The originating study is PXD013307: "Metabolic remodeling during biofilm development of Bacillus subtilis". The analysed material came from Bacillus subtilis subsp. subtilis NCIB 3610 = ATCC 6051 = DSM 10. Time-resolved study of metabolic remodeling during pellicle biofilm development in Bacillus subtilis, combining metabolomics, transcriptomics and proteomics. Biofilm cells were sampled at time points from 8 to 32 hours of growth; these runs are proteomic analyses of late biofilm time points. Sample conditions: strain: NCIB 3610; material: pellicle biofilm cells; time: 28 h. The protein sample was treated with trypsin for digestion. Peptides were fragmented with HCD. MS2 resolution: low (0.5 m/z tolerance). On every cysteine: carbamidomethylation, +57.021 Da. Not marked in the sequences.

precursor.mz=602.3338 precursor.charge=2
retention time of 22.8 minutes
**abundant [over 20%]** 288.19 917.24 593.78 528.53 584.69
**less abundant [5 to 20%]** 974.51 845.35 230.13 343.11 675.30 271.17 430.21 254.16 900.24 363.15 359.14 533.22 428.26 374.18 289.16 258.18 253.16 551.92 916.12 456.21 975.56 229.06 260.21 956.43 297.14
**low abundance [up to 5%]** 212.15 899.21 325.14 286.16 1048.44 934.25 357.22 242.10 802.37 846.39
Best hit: TKEGIAAGLSEK, 0.99
Mods: none; Elemental formula: C51H90N14O19; Theoretical neutral mass: 1202.6507 Da; Mass error: +2.0 ppm; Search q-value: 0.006; Neutral mass: 1202.653 Da; Residues whose order the peaks leave open: G4-I5, G8-L9, S10-K12
Annotation: y(10)+ = 974.51 | y(9)+ = 845.35 | b(2)+ = 230.13 | y(7)+ = 675.30 | y(3)+ = 363.15 | b(3)+ = 359.14 | y(5)+ = 533.22 | y(2)-H2O+ = 258.18 | y(11)++ = 551.92 | y(10)+ isotope = 975.56 | y(10)-H2O+ = 956.43 | b(2)-H2O+ = 212.15 | y(9)+ isotope = 846.39